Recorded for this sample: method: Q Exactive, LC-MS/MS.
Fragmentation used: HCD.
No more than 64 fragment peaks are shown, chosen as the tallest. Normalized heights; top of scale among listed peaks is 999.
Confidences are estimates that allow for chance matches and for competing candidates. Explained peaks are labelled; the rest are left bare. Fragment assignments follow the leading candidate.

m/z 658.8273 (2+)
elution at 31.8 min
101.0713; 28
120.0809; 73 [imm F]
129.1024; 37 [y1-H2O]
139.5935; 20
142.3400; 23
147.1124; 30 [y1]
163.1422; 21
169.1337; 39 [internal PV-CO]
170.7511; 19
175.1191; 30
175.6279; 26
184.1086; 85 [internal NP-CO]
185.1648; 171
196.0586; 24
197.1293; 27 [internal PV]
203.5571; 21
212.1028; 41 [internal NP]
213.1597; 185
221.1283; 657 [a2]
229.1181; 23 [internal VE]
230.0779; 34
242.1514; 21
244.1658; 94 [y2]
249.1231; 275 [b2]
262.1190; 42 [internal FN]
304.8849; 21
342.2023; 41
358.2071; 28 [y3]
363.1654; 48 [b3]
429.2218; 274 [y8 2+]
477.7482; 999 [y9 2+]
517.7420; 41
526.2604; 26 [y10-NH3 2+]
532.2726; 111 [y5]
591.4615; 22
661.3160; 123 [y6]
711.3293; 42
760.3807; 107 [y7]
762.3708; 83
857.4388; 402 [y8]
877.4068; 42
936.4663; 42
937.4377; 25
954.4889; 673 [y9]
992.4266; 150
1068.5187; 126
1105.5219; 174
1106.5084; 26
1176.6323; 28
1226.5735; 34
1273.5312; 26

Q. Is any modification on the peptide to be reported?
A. The answer is no.

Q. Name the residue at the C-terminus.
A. K, lysine.

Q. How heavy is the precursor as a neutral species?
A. 1315.640 Da [(m/z − 1.00728) × 2].

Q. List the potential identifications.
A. TFNPPVESSNPK (0.99)

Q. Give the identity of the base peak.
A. m/z 477.7482 corresponds to y9 2+, i.e. the last 9 residues (PPVESSNPK), charge 2+.

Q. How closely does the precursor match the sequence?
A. By calculation the m/z is 658.8277, which means an error of -0.6 ppm.